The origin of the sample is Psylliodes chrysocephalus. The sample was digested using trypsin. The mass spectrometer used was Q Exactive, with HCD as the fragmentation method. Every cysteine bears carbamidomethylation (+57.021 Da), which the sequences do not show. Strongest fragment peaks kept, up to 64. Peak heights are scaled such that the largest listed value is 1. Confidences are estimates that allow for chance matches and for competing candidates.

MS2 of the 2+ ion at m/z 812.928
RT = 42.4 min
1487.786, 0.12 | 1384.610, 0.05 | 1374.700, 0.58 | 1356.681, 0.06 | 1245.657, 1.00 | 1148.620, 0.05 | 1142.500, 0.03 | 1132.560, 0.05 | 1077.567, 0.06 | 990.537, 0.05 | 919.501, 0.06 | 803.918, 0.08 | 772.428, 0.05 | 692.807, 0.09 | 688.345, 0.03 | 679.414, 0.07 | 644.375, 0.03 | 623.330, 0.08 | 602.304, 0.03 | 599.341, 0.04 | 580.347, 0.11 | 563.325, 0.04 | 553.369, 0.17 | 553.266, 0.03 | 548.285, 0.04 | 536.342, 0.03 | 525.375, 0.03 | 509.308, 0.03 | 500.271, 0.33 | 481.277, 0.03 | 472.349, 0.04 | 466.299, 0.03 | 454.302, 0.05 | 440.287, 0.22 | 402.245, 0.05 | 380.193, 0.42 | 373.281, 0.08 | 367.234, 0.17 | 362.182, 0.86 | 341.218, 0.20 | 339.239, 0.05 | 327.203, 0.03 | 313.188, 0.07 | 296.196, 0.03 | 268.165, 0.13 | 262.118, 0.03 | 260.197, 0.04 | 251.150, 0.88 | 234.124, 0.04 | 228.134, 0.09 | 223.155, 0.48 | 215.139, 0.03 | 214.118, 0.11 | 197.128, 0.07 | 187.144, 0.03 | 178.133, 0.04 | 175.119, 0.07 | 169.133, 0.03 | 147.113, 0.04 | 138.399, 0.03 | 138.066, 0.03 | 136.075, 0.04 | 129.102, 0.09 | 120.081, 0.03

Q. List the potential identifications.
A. HLEPASAFQLEINR [99%]

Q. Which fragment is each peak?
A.
120.081  F immonium
175.119  y1
223.155  a2
228.134  int(IN)
251.150  b2
362.182  b3-H2O
380.193  b3
402.245  y3
548.285  b5
623.330  y11^2
644.375  y5
688.345  b7-H2O
772.428  y6
803.918  parent-H2O^2
919.501  y7
990.537  y8
1077.567  y9
1245.657  y11
1356.681  y12-H2O
1374.700  y12
1487.786  y13

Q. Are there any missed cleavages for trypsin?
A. Count: 0.

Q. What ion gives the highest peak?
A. The ion y11 gives the peak at m/z 1245.657; it corresponds to the last 11 residues (PASAFQLEINR), charge 1+.